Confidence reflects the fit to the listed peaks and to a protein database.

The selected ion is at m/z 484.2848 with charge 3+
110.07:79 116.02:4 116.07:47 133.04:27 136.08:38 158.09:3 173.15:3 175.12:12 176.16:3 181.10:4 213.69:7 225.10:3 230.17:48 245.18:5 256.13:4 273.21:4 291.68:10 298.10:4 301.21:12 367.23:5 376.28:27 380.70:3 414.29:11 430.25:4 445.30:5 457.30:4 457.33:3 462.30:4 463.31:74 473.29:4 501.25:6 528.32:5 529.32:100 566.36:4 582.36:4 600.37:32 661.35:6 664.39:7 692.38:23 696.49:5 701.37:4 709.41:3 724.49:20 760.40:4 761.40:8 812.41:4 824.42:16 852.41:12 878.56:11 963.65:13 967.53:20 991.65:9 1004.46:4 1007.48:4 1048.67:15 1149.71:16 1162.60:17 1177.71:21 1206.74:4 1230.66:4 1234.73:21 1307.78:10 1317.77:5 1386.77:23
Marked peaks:
mz,ion
116.07,y1
367.23,b1
724.49,b2
878.56,b4
991.65,b5
1048.67,b6
1177.71,b7
1234.73,b8
256.13,y3-H2O
1317.77,b9-H2O
696.49,a2
963.65,a5
1149.71,a7
1206.74,a8
110.07,immonium H
230.17,intact tag
Suggested sequence: [+229.1629]-HK[+229.1629]PGLGEGTP
Confidence in the match: 99%
Explained intensity: 35%; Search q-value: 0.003; Protein: Protein S100-A9 (S100A9, P06702); Protein's organism: Homo sapiens; Termini: one end was not made by the enzyme; Residues the ladder does not order: P3-G4

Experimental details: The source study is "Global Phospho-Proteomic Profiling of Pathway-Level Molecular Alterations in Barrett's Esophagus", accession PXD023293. The sample originates from Homo sapiens. Recorded for this sample: material: esophageal biopsy; multiplexed: Barrett's esophagus, paired adjacent normal and non-Barrett's control biopsies. Protein digestion was performed with trypsin. Instrument | Q Exactive HF-X. Peaks come from MaxQuant's processed lists, in which most multiply charged fragments are given as 1+.